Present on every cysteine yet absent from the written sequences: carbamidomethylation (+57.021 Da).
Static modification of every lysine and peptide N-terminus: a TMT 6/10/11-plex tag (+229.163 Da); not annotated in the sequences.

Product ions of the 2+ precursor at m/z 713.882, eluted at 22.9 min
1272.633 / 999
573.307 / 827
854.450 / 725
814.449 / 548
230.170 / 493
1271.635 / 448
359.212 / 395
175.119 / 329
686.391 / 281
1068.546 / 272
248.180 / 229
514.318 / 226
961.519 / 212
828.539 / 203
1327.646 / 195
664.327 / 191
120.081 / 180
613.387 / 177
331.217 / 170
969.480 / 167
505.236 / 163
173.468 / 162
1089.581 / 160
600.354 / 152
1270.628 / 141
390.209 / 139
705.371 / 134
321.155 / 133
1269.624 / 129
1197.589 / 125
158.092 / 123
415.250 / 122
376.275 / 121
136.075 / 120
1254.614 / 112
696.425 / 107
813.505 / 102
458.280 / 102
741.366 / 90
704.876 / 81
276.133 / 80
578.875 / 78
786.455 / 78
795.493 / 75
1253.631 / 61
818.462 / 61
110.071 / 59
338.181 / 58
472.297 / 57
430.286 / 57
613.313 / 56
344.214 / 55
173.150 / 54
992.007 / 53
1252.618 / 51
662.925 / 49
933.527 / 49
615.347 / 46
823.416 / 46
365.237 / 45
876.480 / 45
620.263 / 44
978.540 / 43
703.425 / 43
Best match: EVDLQFQYR, probability 99%
PTMs: only the fixed ones
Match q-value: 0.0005
Source protein: L-arabinitol 4-dehydrogenase (CTHT_0058340, G0SCT3)
Precursor neutral mass: 1425.749 Da
Assignments: 573.307 = b3; 854.450 = y6; 814.449 = b5; 230.170 = cleaved tag; 359.212 = b1; 175.119 = y1; 686.391 = b4; 1068.546 = y8; 961.519 = b6; 120.081 = imm(F); 331.217 = a1; 969.480 = y7; 1089.581 = b7; 705.371 = prec-NH3++; 321.155 = y2-NH3; 158.092 = y1-NH3; 136.075 = imm(Y); 458.280 = b2; 741.366 = y5; 704.876 = prec-H2O++; 276.133 = int QF; 786.455 = a5; 338.181 = y2; 430.286 = a2; 613.313 = y4; 933.527 = a6

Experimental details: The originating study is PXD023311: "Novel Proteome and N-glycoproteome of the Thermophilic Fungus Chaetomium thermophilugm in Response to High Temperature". Derived from Thermochaetoides thermophila. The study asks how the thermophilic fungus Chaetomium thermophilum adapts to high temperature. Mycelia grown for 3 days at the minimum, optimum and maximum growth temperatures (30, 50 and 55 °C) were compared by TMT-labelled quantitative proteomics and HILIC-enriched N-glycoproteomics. The sample: strain: CGMCC 3.17990; material: mycelium; medium: CCM medium; time: 3 days growth; temperature: 30, 50 and 55 °C mixed in one TMT set; fraction: 16. Cleavage enzyme: trypsin. Acquisition details: instrument Q Exactive Plus, fragmentation HCD.